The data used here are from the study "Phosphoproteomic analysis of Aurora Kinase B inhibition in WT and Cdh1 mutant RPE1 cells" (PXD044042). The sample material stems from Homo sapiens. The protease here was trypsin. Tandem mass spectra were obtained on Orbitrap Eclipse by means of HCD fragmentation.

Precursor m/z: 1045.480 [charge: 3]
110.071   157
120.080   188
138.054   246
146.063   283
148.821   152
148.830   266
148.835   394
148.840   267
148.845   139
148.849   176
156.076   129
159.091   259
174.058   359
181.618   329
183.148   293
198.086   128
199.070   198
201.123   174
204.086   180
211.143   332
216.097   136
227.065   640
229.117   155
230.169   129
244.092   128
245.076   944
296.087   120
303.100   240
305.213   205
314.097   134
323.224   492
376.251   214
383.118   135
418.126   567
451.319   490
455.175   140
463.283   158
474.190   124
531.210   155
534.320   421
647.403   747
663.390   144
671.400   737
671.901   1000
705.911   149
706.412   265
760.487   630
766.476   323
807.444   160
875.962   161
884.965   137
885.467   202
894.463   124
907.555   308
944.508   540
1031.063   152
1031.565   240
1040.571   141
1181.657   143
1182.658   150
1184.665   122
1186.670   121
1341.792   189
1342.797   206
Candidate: [Acetyl]-MEDLDQS[Phospho]PLVSSSDS[Phospho]PPRPQPAFK[TMTpro]
Probability correct: 0.40
Lower-ranked matches: [Acetyl]-MEDLDQSPLVSSS[Phospho]DS[Phospho]PPRPQPAFK[TMTpro], probability 0.20; [Acetyl]-MEDLDQSPLVSS[Phospho]SDS[Phospho]PPRPQPAFK[TMTpro], probability 0.15; [Acetyl]-MEDLDQSPLVS[Phospho]SSDS[Phospho]PPRPQPAFK[TMTpro], probability 0.10
Localization is not certain.
From protein: Reticulon-4 (RTN4, Q9NQC3)
Residues: 1-24
Taxon: Homo sapiens
Measured neutral mass: 3133.418 Da
Peak annotations (first sequence): {"imm. F": 120.080, "a1": 146.063, "b1": 174.058, "b2": 303.100, "cleaved tag": 305.213, "b3": 418.126, "y1": 451.319, "b4": 531.210, "y9²⁺": 671.400, "y9²⁺ M+1": 671.901, "y10-H3PO4²⁺": 705.911, "y4": 766.476, "y9": 1341.792, "y9 M+1": 1342.797}